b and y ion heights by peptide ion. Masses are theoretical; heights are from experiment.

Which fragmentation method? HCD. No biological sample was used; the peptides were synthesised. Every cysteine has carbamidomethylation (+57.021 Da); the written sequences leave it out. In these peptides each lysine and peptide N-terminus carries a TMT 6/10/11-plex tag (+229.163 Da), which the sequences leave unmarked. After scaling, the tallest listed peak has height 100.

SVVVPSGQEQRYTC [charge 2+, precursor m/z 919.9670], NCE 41
> 179.048:10 "y1"
> 280.096:8 "y2"
> 317.202:76 "b1"
> 416.271:99 "b2"
> 443.159:2 "y3"
> 515.339:100 "b3"
> 599.261:5 "y4"
> 614.407:44 "b4"
> 698.891:2 "b11++"
> 727.319:14 "y5"
> 798.492:2 "b6"
> 855.514:2 "b7"
> 1041.442:3 "y8"
> 1128.474:3 "y9"
> 1225.527:19 "y10"
> 1324.595:4 "y11"
> 1423.663:3 "y12"
> 1522.732:2 "y13"

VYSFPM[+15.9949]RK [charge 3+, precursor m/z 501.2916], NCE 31
> 266.692:18 "y2++"
> 329.239:33 "b1"
> 376.276:49 "y1"
> 388.736:5 "y4++"
> 492.302:23 "b2"
> 563.799:11 "b7++"
> 579.334:88 "b3"
> 587.318:20 "y7++"
> 726.402:100 "b4"

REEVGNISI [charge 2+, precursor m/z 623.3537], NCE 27
> 132.102:4 "y1"
> 219.134:28 "y2"
> 332.218:3 "y3"
> 372.216:3 "b4++"
> 386.271:2 "b1"
> 400.727:2 "b5++"
> 457.748:25 "b6++"
> 503.282:1 "y5"
> 514.290:79 "b7++"
> 515.314:4 "b2"
> 557.806:100 "b8++"
> 602.351:5 "y6"
> 644.357:5 "b3"
> 731.393:1 "y7"
> 743.425:3 "b4"
> 800.446:2 "b5"
> 914.489:6 "b6"
> 1027.573:10 "b7"
> 1114.605:2 "b8"

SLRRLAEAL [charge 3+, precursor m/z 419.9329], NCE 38
> 132.102:100 "y1"
> 203.139:29 "y2"
> 293.697:13 "b3++"
> 317.202:13 "b1"
> 371.748:18 "b4++"
> 414.756:3 "y7++"
> 428.290:8 "b5++"
> 430.286:11 "b2"
> 463.809:13 "b6++"
> 471.298:5 "y8++"
> 528.330:74 "b7++"
> 563.848:11 "b8++"
> 586.387:5 "b3"
> 672.404:5 "y6"